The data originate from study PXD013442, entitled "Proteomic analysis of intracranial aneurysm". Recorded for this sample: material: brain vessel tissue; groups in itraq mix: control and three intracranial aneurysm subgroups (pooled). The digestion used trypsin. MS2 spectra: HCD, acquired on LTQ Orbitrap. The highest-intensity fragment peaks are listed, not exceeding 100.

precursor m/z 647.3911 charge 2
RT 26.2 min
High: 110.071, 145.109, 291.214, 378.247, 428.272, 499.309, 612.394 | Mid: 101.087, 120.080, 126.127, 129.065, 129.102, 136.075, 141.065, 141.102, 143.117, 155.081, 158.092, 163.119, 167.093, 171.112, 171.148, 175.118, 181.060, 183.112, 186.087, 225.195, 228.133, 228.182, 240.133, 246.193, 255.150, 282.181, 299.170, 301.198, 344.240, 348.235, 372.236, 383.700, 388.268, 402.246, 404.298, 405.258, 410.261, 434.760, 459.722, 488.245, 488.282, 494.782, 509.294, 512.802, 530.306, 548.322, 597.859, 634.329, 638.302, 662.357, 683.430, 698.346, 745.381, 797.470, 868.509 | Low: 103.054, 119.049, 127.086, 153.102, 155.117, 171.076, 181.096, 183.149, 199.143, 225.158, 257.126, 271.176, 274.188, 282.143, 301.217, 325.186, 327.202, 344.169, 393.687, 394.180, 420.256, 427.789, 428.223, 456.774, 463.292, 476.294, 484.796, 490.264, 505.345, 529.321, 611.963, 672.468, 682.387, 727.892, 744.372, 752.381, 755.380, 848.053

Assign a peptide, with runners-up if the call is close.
{"VVAGVANALAHK(itraq4)": 0.99}

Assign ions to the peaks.
| m/z | ion |
|---|---|
| 110.071 | imm(H) |
| 129.065 | internal AG |
| 143.117 | internal VA-28 |
| 145.109 | whole tag |
| 158.092 | internal AN-28 |
| 171.112 | internal VA |
| 171.148 | a2 |
| 186.087 | internal AN |
| 199.143 | b2 |
| 228.133 | internal VAG |
| 257.126 | internal ANA |
| 274.188 | y1-17 |
| 291.214 | y1 |
| 299.170 | internal NAL |
| 327.202 | b4 |
| 410.261 | y2-18 |
| 428.272 | y2 |
| 434.760 | y7(2+) |
| 499.309 | y3 |
| 512.802 | y9(2+) |
| 548.322 | y10(2+) |
| 597.859 | y11(2+) |
| 612.394 | y4 |
| 682.387 | b8 |
| 683.430 | y5 |
| 797.470 | y6 |
| 868.509 | y7 |

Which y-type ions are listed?
y1, y2, y3, y4, y5, y6, y7, y9, y10 and y11.

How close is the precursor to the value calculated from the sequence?
The error is -0.8 ppm, given a calculated m/z of 647.3916.

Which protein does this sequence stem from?
Hemoglobin subunit delta (HBD, P02042), residues 134 to 145; it is shared, with other genes numbering 1.